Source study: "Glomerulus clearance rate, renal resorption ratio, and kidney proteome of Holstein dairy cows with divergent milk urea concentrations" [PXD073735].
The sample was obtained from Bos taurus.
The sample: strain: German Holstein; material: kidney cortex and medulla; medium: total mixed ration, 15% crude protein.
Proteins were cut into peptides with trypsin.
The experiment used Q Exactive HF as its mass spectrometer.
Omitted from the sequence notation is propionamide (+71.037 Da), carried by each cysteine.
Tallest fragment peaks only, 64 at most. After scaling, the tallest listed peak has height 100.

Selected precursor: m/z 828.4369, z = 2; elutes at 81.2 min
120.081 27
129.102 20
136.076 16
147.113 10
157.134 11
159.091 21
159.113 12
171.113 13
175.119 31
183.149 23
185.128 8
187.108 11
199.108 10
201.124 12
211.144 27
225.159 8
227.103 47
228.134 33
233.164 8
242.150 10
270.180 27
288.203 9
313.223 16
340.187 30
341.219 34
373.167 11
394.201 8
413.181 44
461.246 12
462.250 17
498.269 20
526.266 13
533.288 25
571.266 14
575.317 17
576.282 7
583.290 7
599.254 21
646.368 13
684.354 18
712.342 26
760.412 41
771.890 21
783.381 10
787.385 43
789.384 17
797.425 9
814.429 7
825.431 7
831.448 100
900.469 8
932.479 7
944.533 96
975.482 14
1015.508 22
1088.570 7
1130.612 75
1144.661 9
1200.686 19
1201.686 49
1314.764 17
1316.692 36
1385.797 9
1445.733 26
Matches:
* IPEWWLANIACLR, probability 0.99
Mods: only the fixed ones | Calculated mass: 1654.8654 Da | Precursor mass error: -3.7 ppm | Explained intensity: 59% | Bond coverage: 12 of 12 | Taxon: Bos taurus | Observed mass: 1654.859 Da | Stretches of unproven order: none
Peaks accounted for:
157.134  int. LA-28
159.091  Imm-W
175.119  y1
183.149  a2
185.128  int. LA
199.108  int. PE-28
211.144  b2
227.103  int. PE
288.203  y2
340.187  b3
373.167  int. WW
413.181  int. PEW
462.250  y3
498.269  a4
526.266  b4
533.288  y4
646.368  y5
684.354  a5
712.342  b5
760.412  y6
771.890  y12^2
783.381  int. PEWWLA
814.429  y7-17
825.431  b6
831.448  y7
944.533  y8
1130.612  y9
1316.692  y10
1445.733  y11
Likely also present: LNVTSTWNLASPLLSVNVDGTQR (3+), giving b2 228.134, y4 461.246, y7 789.384, y9 975.482, y10 1088.570